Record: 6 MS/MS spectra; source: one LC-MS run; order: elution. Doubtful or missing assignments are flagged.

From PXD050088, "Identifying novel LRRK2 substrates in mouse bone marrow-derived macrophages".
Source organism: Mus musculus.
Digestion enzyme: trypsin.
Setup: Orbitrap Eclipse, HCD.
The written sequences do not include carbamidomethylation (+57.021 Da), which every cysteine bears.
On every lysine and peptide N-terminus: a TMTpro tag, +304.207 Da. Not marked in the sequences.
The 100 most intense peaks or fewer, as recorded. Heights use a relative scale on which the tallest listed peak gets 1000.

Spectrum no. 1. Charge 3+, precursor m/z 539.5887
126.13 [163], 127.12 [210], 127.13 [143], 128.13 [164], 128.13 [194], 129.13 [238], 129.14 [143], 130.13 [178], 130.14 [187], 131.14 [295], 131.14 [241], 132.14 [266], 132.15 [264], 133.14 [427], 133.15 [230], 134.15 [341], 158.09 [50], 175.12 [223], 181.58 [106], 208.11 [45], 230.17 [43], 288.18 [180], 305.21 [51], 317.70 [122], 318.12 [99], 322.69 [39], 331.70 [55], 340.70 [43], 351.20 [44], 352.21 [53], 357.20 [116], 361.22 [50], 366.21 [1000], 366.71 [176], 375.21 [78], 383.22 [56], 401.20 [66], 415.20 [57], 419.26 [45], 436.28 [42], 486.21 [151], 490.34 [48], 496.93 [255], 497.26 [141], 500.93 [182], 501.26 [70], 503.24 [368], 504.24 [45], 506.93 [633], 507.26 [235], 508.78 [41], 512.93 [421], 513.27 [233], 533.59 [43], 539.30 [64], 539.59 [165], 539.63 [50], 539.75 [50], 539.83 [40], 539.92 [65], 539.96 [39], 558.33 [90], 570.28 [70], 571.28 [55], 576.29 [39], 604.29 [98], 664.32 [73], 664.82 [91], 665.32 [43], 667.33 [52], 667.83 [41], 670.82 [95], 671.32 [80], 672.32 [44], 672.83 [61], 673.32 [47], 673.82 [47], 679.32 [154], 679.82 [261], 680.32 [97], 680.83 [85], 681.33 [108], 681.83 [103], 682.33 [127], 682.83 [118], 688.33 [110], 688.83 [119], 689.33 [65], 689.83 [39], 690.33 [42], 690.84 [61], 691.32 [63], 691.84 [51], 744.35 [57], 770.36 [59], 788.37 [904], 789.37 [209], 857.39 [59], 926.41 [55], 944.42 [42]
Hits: {"GGRSS(ph)PSTPACR": "95%"}
Molecular formula: C55[13C]7H107N20[15N]2O24PS
Cleavages seen: 8 of 11
Stretches of unproven order: G1-G2, P9-C11
Fragment annotation: reporter = 126.13, reporter = 127.12, reporter = 127.13, reporter = 128.13, reporter = 128.13, reporter = 129.13, reporter = 129.14, reporter = 130.13, reporter = 130.14, reporter = 131.14, reporter = 131.14, reporter = 132.14, reporter = 132.15, reporter = 133.14, reporter = 133.15, reporter = 134.15, y1-NH3+ = 158.09, y1+ = 175.12, b3++ = 288.18, intact tag = 305.21, y2-NH3+ = 318.12, b4-H2O++ = 322.69, b4++ = 331.70, b5-H3PO4++ = 366.21, b5-H3PO4++ iso1 = 366.71, b5++ = 415.20, b2+ = 419.26, y4-NH3+ = 486.21, y4+ = 503.24, y4+ iso1 = 504.24, p-H3PO4+++ = 506.93, p-H3PO4+++ iso1 = 507.26, b8-H3PO4++ = 508.78, p-H2O+++ = 533.59, p+++ = 539.59, b3-NH3+ = 558.33, y5+ = 604.29, y6+ = 691.32, y7-H2O+ = 770.36, y7+ = 788.37, y7+ iso1 = 789.37, y8-H3PO4+ = 857.39, y9-H3PO4+ = 944.42

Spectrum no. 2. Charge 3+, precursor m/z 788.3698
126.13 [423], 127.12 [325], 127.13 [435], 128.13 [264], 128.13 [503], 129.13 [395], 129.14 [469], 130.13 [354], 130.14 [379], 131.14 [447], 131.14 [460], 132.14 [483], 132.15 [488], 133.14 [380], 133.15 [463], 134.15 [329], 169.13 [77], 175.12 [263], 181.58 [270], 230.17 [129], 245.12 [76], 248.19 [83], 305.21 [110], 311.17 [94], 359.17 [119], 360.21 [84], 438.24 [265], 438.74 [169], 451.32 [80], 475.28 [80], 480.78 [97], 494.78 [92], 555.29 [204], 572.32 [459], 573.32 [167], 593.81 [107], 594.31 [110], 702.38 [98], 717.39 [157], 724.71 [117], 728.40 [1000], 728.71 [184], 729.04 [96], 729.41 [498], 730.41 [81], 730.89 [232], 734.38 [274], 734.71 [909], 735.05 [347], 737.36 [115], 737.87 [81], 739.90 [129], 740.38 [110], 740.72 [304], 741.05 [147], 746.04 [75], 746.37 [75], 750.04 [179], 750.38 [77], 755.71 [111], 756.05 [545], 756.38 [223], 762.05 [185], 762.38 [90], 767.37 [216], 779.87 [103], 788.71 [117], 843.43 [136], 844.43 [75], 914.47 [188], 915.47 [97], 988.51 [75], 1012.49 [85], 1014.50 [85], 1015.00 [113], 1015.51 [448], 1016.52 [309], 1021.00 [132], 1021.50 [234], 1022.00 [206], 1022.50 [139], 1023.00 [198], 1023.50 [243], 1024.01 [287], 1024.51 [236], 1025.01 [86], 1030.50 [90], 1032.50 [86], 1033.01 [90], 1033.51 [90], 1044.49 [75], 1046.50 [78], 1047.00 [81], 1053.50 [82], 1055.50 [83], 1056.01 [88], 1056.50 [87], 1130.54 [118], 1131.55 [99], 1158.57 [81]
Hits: {"GSNRSS(ph)LM(ox)DTADGVPVNSR": "65%", "GSNRS(ph)SLM(ox)DTADGVPVNSR": "35%"}
The site of the modification is ambiguous.
Fragment annotation (first sequence): reporter = 126.13, reporter = 127.12, reporter = 127.13, reporter = 128.13, reporter = 128.13, reporter = 129.13, reporter = 129.14, reporter = 130.13, reporter = 130.14, reporter = 131.14, reporter = 131.14, reporter = 132.14, reporter = 132.15, reporter = 133.14, reporter = 133.15, reporter = 134.15, y1+ = 175.12, y2-NH3+ = 245.12, intact tag = 305.21, int. PVN = 311.17, y3-NH3+ = 359.17, b4++ = 360.21, b6-H3PO4++ = 438.24, b6-H3PO4++ iso1 = 438.74, b7-H3PO4++ = 494.78, y5-NH3+ = 555.29, y5+ = 572.32, y5+ iso1 = 573.32, b4-NH3+ = 702.38, y7+ = 728.40, y7+ iso1 = 729.41, y7+ iso2 = 730.41, p-H3PO4+++ = 755.71, y8+ = 843.43, y8+ iso1 = 844.43, y9+ = 914.47, y9+ iso1 = 915.47, y10+ = 1015.51, y10+ iso1 = 1016.52, y11+ = 1130.54, y11+ iso1 = 1131.55

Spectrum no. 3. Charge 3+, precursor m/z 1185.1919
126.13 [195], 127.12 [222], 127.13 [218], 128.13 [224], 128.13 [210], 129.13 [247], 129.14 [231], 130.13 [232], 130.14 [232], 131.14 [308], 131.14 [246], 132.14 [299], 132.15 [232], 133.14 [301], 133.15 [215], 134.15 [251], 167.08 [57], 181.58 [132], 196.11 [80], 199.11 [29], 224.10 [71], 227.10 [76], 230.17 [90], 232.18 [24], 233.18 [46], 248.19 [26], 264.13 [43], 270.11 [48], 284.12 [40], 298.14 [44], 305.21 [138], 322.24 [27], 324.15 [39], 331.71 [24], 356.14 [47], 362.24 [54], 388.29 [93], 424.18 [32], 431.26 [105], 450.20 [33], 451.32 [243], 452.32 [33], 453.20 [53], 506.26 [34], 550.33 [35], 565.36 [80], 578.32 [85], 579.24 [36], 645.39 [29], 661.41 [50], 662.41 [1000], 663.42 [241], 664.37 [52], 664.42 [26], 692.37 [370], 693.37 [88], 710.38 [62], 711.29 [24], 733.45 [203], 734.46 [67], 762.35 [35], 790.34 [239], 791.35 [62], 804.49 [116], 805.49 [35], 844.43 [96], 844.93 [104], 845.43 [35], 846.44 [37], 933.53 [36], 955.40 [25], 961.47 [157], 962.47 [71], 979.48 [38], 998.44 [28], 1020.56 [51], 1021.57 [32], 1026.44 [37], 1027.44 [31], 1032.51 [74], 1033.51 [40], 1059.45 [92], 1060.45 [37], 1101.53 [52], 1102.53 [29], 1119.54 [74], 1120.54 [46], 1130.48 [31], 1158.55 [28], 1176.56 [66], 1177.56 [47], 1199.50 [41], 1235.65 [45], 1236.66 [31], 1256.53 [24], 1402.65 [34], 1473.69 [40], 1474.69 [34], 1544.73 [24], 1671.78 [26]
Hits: {"GS(ph)FNPGDASGPEAAGS(ph)PPEEGGTSEAAPNK": "99%"}
Molecular formula: C131[13C]14H225N35[15N]4O60P2
Cleavages seen: 13 of 29
Stretches of unproven order: S2-N4, P5-D7, S9-S16, P17-E20, G21-T23
Fragment annotation: reporter = 126.13, reporter = 127.12, reporter = 127.13, reporter = 128.13, reporter = 128.13, reporter = 129.13, reporter = 129.14, reporter = 130.13, reporter = 130.14, reporter = 131.14, reporter = 131.14, reporter = 132.14, reporter = 132.15, reporter = 133.14, reporter = 133.15, reporter = 134.15, int. PE-CO = 199.11, int. PE = 227.10, int. PGD = 270.11, int. GPE = 284.12, int. PEA = 298.14, intact tag = 305.21, int. PPE = 324.15, y3++ = 331.71, int. PEE = 356.14, b1+ = 362.24, b2-H3PO4+ = 431.26, y1+ = 451.32, y1+ iso1 = 452.32, int. PPEE = 453.20, y2+ = 565.36, b3-H3PO4+ = 578.32, y3-NH3+ = 645.39, y3+ = 662.41, y3+ iso1 = 663.42, y3+ iso2 = 664.42, b4-H3PO4+ = 692.37, b4-H3PO4+ iso1 = 693.37, y4+ = 733.45, y4+ iso1 = 734.46, a4+ = 762.35, b4+ = 790.34, b4+ iso1 = 791.35, y5+ = 804.49, y5+ iso1 = 805.49, y14++ = 844.43, y14++ iso1 = 844.93, y14++ iso2 = 845.43, b6-H3PO4+ = 846.44, y6+ = 933.53, b7-H3PO4+ = 961.47, b7-H3PO4+ iso1 = 962.47, y7+ = 1020.56, y7+ iso1 = 1021.57, b8-H3PO4+ = 1032.51, b8-H3PO4+ iso1 = 1033.51, b7+ = 1059.45, b7+ iso1 = 1060.45, b9-H3PO4+ = 1119.54, b9-H3PO4+ iso1 = 1120.54, b8+ = 1130.48, b10-H3PO4+ = 1176.56, b10-H3PO4+ iso1 = 1177.56, b9-H2O+ = 1199.50, y10+ = 1235.65, y10+ iso1 = 1236.66, b10-H2O+ = 1256.53, b12-H3PO4+ = 1402.65, b13-H3PO4+ = 1473.69, b13-H3PO4+ iso1 = 1474.69, b14-H3PO4+ = 1544.73

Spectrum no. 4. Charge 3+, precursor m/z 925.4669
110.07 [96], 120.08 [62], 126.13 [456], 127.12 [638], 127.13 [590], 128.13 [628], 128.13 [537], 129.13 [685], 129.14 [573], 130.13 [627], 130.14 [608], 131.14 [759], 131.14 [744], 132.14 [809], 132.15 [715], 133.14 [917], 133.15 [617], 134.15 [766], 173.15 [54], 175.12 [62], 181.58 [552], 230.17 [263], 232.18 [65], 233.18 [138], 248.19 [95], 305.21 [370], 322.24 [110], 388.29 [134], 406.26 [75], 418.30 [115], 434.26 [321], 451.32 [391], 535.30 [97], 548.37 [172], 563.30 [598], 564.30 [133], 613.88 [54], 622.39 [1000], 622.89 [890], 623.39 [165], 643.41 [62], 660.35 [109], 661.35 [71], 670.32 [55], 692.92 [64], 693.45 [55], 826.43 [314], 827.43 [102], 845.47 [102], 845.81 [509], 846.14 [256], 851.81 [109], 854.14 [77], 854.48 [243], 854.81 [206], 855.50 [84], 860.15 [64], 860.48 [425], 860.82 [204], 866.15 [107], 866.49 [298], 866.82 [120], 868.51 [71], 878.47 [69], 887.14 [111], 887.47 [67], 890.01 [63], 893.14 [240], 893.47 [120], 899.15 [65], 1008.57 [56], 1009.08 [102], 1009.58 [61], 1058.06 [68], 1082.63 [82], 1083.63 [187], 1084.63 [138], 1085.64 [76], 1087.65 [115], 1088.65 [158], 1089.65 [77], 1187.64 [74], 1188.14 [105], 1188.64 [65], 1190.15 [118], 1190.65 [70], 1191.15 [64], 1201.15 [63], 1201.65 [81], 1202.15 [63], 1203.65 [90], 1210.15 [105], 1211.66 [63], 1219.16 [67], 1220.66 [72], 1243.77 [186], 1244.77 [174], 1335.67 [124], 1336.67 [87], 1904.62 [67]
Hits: {"EEPPS(ph)PVETT(ph)PPRSLLEK": "50%", "EEPPS(ph)PVET(ph)TPPRSLLEK": "30%", "EEPPSPVET(ph)T(ph)PPRSLLEK": "20%"}
The site of the modification is ambiguous.
Fragment annotation (first sequence): reporter = 126.13, reporter = 127.12, reporter = 127.13, reporter = 128.13, reporter = 128.13, reporter = 129.13, reporter = 129.14, reporter = 130.13, reporter = 130.14, reporter = 131.14, reporter = 131.14, reporter = 132.14, reporter = 132.15, reporter = 133.14, reporter = 133.15, reporter = 134.15, intact tag = 305.21, a1+ = 406.26, b1+ = 434.26, y1+ = 451.32, a2+ = 535.30, b2+ = 563.30, b2+ iso1 = 564.30, y8-NH3++ = 613.88, y8++ = 622.39, y8++ iso1 = 622.89, y8++ iso2 = 623.39, b3+ = 660.35, b3+ iso1 = 661.35, y3+ = 693.45, b5-H3PO4+ = 826.43, b5-H3PO4+ iso1 = 827.43, y8+ = 1243.77, y8+ iso1 = 1244.77

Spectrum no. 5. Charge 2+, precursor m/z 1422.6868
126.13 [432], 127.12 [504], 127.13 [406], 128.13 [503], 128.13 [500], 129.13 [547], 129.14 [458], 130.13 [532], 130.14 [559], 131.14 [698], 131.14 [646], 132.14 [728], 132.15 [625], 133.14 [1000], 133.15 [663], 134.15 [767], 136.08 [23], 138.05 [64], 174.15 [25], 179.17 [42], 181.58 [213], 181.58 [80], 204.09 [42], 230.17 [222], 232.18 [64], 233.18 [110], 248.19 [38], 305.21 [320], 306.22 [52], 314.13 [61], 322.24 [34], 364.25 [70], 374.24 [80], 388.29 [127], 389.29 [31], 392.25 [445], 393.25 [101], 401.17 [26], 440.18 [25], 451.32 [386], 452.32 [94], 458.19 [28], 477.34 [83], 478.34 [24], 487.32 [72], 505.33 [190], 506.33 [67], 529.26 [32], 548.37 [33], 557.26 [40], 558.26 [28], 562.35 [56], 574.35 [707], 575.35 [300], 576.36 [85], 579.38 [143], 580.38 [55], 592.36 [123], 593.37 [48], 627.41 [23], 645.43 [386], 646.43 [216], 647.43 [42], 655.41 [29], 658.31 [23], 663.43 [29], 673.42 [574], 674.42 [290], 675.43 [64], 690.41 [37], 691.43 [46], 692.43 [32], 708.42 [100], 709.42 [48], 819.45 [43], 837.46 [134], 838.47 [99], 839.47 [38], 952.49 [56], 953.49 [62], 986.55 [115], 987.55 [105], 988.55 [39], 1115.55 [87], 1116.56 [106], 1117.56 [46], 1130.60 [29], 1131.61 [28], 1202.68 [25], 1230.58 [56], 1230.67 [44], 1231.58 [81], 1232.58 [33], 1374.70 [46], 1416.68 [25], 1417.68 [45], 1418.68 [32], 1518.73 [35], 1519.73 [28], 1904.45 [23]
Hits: {"SLSVPTDS(ph)GVTSVDYDEEQK": "65%", "SLSVPTDSGVT(ph)SVDYDEEQK": "20%", "SLSVPT(ph)DSGVTSVDYDEEQK": "15%"}
The site of the modification is ambiguous.
Fragment annotation (first sequence): reporter = 126.13, reporter = 127.12, reporter = 127.13, reporter = 128.13, reporter = 128.13, reporter = 129.13, reporter = 129.14, reporter = 130.13, reporter = 130.14, reporter = 131.14, reporter = 131.14, reporter = 132.14, reporter = 132.15, reporter = 133.14, reporter = 133.15, reporter = 134.15, imm(Y) = 136.08, intact tag = 305.21, intact tag iso1 = 306.22, int. PTD = 314.13, a1+ = 364.25, b1+ = 392.25, b1+ iso1 = 393.25, y1+ = 451.32, y1+ iso1 = 452.32, a2+ = 477.34, a2+ iso1 = 478.34, b2-H2O+ = 487.32, b2+ = 505.33, b2+ iso1 = 506.33, y2-NH3+ = 562.35, b3-H2O+ = 574.35, b3-H2O+ iso1 = 575.35, b3-H2O+ iso2 = 576.36, y2+ = 579.38, y2+ iso1 = 580.38, b3+ = 592.36, b3+ iso1 = 593.37, a4+ = 663.43, b4-H2O+ = 673.42, b4-H2O+ iso1 = 674.42, b4-H2O+ iso2 = 675.43, y3-H2O+ = 690.41, b4+ = 691.43, b4+ iso1 = 692.43, y3+ = 708.42, y3+ iso1 = 709.42, y4-H2O+ = 819.45, y4+ = 837.46, y4+ iso1 = 838.47, y4+ iso2 = 839.47, y5+ = 952.49, y5+ iso1 = 953.49, b7-H2O+ = 986.55, b7-H2O+ iso1 = 987.55, b7-H2O+ iso2 = 988.55, y6+ = 1115.55, y6+ iso1 = 1116.56, y6+ iso2 = 1117.56, b9-H3PO4+ = 1130.60, b9-H3PO4+ iso1 = 1131.61, y7+ = 1230.58, y7+ iso1 = 1231.58, y7+ iso2 = 1232.58, y9+ = 1416.68

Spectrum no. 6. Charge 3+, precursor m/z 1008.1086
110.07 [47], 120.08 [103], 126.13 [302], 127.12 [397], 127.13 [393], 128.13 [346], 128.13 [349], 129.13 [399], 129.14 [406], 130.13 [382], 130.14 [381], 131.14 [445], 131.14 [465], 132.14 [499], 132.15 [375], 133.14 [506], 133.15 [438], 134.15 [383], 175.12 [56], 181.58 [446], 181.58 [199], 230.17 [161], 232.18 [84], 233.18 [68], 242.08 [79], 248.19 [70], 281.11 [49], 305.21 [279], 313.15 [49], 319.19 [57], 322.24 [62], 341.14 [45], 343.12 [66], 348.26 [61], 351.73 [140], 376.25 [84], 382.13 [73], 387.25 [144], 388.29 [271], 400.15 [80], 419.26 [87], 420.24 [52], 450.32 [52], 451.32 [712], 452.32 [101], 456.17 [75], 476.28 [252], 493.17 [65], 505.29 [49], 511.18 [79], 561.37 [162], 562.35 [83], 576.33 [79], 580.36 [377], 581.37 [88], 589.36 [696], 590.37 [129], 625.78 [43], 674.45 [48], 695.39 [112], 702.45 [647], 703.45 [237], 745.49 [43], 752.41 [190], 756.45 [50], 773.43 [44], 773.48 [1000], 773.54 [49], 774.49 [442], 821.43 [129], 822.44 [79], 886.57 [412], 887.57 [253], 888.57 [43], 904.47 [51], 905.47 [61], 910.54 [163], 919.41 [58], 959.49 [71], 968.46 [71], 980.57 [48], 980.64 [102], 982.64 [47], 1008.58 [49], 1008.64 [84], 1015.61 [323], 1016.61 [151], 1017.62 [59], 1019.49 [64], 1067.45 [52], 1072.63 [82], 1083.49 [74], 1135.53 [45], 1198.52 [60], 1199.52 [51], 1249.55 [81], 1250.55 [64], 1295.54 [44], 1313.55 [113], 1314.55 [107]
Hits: {"NGILAIEGTGS(ph)DVDDDM(ox)S(ph)GDEK": "95%", "NGILAIEGT(ph)GSDVDDDM(ox)S(ph)GDEK": "5%"}
The site of the modification is ambiguous.
Molecular formula: C105[13C]14H196N26[15N]4O54P2S
Cleavages seen: 13 of 21
Stretches of unproven order: T9-M17
Fragment annotation (first sequence): reporter = 126.13, reporter = 127.12, reporter = 127.13, reporter = 128.13, reporter = 128.13, reporter = 129.13, reporter = 129.14, reporter = 130.13, reporter = 130.14, reporter = 131.14, reporter = 131.14, reporter = 132.14, reporter = 132.15, reporter = 133.14, reporter = 133.15, reporter = 134.15, intact tag = 305.21, b1+ = 419.26, y1+ = 451.32, y1+ iso1 = 452.32, b2+ = 476.28, a3+ = 561.37, y2-H2O+ = 562.35, y2+ = 580.36, y2+ iso1 = 581.37, b3+ = 589.36, b3+ iso1 = 590.37, a4+ = 674.45, y3+ = 695.39, b4+ = 702.45, b4+ iso1 = 703.45, a5+ = 745.49, y4+ = 752.41, b5-NH3+ = 756.45, b5+ = 773.48, b5+ iso1 = 774.49, y5-H3PO4+ = 821.43, y5-H3PO4+ iso1 = 822.44, b6+ = 886.57, b6+ iso1 = 887.57, b6+ iso2 = 888.57, y5+ = 919.41, y6-H3PO4+ = 968.46, b7+ = 1015.61, b7+ iso1 = 1016.61, b7+ iso2 = 1017.62, b8+ = 1072.63, y7-H3PO4+ = 1083.49, y8-H3PO4+ = 1198.52, y8-H3PO4+ iso1 = 1199.52, y9-H3PO4+ = 1313.55, y9-H3PO4+ iso1 = 1314.55